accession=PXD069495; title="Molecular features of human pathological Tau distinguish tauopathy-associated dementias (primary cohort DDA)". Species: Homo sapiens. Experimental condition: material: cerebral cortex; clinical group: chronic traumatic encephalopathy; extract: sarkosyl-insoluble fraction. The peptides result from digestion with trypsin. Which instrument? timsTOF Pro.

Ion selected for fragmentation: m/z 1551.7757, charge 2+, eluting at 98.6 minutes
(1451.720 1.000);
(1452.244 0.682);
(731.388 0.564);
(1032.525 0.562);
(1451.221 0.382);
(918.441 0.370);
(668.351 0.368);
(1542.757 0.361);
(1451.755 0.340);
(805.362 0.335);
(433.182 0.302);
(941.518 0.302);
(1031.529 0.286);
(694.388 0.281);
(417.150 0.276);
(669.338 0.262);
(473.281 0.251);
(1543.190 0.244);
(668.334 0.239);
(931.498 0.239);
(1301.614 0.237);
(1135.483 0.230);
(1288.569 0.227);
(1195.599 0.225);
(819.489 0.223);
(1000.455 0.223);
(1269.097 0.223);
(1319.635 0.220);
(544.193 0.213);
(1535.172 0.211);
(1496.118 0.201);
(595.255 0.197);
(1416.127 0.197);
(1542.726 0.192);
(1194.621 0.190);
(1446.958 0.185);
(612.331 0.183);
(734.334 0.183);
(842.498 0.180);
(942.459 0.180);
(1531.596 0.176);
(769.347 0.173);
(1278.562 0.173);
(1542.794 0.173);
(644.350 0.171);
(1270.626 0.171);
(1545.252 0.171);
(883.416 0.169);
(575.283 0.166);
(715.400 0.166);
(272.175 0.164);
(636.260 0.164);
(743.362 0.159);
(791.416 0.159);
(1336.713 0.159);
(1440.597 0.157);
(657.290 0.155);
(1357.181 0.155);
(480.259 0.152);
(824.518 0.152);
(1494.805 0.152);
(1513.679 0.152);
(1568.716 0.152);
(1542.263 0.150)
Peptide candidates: {"MGVEAVM[Oxidation]ALLEGTPDTPAC[Propionamide]VVSLSGNQAVR": "weak", "M[Oxidation]GVEAVMALLEGTPDTPAC[Propionamide]VVSLSGNQAVR": "very weak"}
Too few site-determining ions to place the modification firmly.
Measured neutral mass: 3101.537 Da
Assignments for the leading candidate: y4 (473.281); y6 (644.350); y7 (731.388); y9 (931.498); b7 (734.334); b8 (805.362); b9 (918.441); b10 (1031.529); precursor-H2O++ (1542.757)